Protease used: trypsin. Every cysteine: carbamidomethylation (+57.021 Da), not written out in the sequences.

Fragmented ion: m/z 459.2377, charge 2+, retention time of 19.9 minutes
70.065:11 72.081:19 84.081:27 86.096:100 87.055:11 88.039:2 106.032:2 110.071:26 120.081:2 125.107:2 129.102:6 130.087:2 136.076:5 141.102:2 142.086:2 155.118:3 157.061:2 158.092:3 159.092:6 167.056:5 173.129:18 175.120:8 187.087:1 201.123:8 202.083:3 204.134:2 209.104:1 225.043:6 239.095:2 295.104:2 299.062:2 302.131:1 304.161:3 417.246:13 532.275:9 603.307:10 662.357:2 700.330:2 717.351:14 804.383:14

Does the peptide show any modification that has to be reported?
Nope.

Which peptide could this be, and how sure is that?
LSNADLER
Confidence: secure, 99%

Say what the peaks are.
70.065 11 unassigned
72.081 19 unassigned
84.081 27 unassigned
86.096 100 Imm-L/I
87.055 11 Imm-N
88.039 2 Imm-D
106.032 2 unassigned
110.071 26 unassigned
120.081 2 unassigned
125.107 2 unassigned
129.102 6 unassigned
130.087 2 unassigned
136.076 5 unassigned
141.102 2 unassigned
142.086 2 unassigned
155.118 3 unassigned
157.061 2 unassigned
158.092 3 y1-NH3
159.092 6 unassigned
167.056 5 unassigned
173.129 18 a2
175.120 8 y1
187.087 1 unassigned
201.123 8 b2
202.083 3 internal-SN
204.134 2 unassigned
209.104 1 unassigned
225.043 6 unassigned
239.095 2 unassigned
295.104 2 unassigned
299.062 2 unassigned
302.131 1 unassigned
304.161 3 y2
417.246 13 y3
532.275 9 y4
603.307 10 y5
662.357 2 unassigned
700.330 2 y6-NH3
717.351 14 y6
804.383 14 y7